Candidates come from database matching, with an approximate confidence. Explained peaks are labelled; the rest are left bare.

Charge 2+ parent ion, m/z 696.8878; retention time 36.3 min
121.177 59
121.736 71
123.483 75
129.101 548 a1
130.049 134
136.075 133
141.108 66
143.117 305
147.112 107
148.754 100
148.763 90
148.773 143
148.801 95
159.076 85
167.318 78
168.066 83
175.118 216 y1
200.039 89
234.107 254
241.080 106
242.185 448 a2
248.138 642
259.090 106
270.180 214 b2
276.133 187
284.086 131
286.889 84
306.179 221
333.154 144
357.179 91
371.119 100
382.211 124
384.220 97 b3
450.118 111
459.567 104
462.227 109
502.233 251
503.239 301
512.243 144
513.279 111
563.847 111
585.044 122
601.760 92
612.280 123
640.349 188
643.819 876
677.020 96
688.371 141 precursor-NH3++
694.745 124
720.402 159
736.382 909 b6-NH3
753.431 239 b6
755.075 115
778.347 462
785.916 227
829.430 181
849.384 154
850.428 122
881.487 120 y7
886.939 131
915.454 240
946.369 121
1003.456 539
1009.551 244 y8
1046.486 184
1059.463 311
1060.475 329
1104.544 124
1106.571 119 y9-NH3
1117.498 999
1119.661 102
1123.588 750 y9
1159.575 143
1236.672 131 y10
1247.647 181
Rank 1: [+57.0215]-VLNQQLTNHIR
Estimated confidence: likely, 70%

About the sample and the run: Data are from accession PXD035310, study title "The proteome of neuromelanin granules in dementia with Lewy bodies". In terms of species, the sample is from Homo sapiens. Exploratory study of the proteome of neuromelanin granules and the surrounding substantia nigra tissue, isolated by laser microdissection from post-mortem brains of dementia with Lewy bodies cases and healthy controls. Global label-free data-dependent proteomics was validated by targeted parallel reaction monitoring. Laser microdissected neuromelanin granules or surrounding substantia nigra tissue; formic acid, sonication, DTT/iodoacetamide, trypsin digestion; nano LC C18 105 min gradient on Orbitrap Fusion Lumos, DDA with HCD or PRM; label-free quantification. enzyme=trypsin. Recorded with HCD fragmentation (instrument: Orbitrap Fusion Lumos).